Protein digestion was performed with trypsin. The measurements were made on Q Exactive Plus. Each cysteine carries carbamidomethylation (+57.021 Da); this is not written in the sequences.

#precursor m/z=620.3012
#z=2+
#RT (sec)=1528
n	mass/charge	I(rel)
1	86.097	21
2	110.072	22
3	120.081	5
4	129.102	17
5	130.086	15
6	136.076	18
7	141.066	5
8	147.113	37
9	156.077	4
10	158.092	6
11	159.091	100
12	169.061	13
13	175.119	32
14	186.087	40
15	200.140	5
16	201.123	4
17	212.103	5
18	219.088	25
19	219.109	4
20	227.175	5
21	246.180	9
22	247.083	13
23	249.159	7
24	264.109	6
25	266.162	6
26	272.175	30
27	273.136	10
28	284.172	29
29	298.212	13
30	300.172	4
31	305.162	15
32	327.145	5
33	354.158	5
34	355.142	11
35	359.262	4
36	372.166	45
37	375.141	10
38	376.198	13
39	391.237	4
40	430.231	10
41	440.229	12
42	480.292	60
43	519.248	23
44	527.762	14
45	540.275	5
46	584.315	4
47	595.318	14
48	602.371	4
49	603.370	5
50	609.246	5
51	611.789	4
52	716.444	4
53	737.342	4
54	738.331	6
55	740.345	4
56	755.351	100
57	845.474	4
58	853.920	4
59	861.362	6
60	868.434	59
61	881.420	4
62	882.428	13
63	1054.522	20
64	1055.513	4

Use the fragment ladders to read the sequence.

The neutral mass is 1238.588 Da for the 2+ precursor at m/z 620.3012.

y series, read from the C-terminus, starting from water plus a proton (19.018):
y1 147.113: +128.095 = K
y2 284.172: +137.059 = H
y4 480.292: +196.120 = a gap consistent with P + V
y5 595.318: +115.026 = D
y6 755.351: +160.033 = C(+57.02)
y7 868.434: +113.083 = L/I
y8 1054.522: +186.088 = W
Spacing between the final y ion and MH+: 185.07 = a gap consistent with A + N, or G + Q

Take a proton (1.007) as the start and read the b series from the N-terminus:
b2 186.087: +185.080 = a gap consistent with A + N, or G + Q
b3 372.166: +186.079 = W

Putting the steps together: (185.080 Da)WLCD(196.120 Da)HK. This is not a full sequence. L is written for L/I.

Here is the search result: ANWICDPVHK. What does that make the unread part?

AN weighs 185.080, for the gap of 185.080.
PV weighs 196.121, for the gap of 196.120.
Peptide mass: 1238.587 Da (calculated).

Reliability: almost certain, 99%
Explained peaks: L/I immonium at 86.097, H immonium at 110.072, y1-H2O at 129.102, y1-NH3 at 130.086, y1 at 147.113, a2 at 158.092, W immonium at 159.091, b2-NH3 at 169.061, b2 at 186.087, y2-H2O at 266.162, WI-CO internal at 272.175, y2 at 284.172, WI internal at 300.172, b3-H2O at 354.158, b3-NH3 at 355.142, b3 at 372.166, y4 at 480.292, y8-NH3++ at 519.248, y8++ at 527.762, y5 at 595.318, parent-NH3++ at 611.789, y6-H2O at 737.342, y6-NH3 at 738.331, y6 at 755.351, y7 at 868.434, y8 at 1054.522